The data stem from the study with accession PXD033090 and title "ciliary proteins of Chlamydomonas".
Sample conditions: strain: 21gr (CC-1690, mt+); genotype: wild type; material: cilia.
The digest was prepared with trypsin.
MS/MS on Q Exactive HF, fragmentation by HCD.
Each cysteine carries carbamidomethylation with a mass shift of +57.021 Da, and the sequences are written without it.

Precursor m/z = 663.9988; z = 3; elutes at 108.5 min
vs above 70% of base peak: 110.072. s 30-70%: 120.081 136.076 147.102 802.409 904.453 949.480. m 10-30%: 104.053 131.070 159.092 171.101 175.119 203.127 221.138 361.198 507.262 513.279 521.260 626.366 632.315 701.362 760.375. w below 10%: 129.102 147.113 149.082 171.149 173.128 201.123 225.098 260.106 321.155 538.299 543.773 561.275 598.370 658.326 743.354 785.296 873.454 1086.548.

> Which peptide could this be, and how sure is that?
RLENIYDHFTYSLYR (prob. 99%)

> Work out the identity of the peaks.
- 175.12: y1
- 538.30: y4
- 701.36: y5
- 802.41: y6
- 949.48: y7
- 1086.55: y8
- 543.77: y8²⁺
- 513.28: b4
- 626.37: b5
- 904.45: b7
- 521.26: b8²⁺
- 321.16: y2-NH3
- 598.37: a5
- 658.33: parent-NH3³⁺
- 173.13: int. SL-CO
- 201.12: int. SL
- 110.07: imm(H)
- 120.08: imm(F)
- 136.08: imm(Y)

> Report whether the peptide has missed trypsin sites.
The sequence shows 1: after R1.

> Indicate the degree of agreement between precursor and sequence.
The m/z calculates to 663.9988, so the error is +0.1 ppm.